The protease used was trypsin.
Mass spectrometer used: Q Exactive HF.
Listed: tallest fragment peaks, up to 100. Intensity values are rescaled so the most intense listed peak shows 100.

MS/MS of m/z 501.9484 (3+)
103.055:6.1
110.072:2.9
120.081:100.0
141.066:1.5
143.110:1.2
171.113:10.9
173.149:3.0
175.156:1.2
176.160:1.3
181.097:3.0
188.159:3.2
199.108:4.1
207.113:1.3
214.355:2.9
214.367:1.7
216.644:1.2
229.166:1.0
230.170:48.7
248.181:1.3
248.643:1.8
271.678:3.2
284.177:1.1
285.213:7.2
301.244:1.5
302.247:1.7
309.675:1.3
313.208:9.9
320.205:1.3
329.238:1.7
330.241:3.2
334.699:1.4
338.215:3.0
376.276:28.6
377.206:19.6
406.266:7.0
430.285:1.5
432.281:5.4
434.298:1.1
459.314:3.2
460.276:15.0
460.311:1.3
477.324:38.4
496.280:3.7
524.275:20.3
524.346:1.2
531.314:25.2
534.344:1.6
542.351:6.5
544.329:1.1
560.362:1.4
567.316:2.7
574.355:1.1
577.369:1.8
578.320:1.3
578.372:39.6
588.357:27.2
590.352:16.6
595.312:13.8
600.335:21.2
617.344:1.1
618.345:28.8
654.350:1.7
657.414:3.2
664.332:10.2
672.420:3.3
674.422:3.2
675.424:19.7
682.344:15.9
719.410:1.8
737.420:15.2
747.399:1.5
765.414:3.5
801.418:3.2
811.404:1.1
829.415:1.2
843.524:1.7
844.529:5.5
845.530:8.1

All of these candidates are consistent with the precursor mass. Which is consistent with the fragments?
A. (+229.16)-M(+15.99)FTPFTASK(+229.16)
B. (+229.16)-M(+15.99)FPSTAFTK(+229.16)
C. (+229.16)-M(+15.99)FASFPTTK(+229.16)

Select C ((+229.16)-M(+15.99)FASFPTTK(+229.16)). How many b and y ions does each candidate match? 4 for A, 4 for B and 10 for C.

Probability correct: 99%
Labelled peaks:
| m/z | ion |
|---|---|
| 376.276 | y(1) |
| 477.324 | y(2) |
| 578.372 | y(3) |
| 675.424 | y(4) |
| 338.215 | y(4) 2+ |
| 377.206 | b(1) |
| 524.275 | b(2) |
| 595.312 | b(3) |
| 682.344 | b(4) |
| 829.415 | b(5) |
| 459.314 | y(2)-H2O |
| 560.362 | y(3)-H2O |
| 657.414 | y(4)-H2O |
| 460.276 | b(2)-CH4SO |
| 531.314 | b(3)-CH4SO |
| 618.345 | b(4)-CH4SO |
| 664.332 | b(4)-H2O |
| 765.414 | b(5)-CH4SO |
| 811.404 | b(5)-H2O |
| 567.316 | a(3) |
| 654.350 | a(4) |
| 801.418 | a(5) |
| 171.113 | internal PT-CO |
| 181.097 | internal PT-H2O |
| 199.108 | internal PT |
| 120.081 | immonium F |
| 230.170 | intact tag |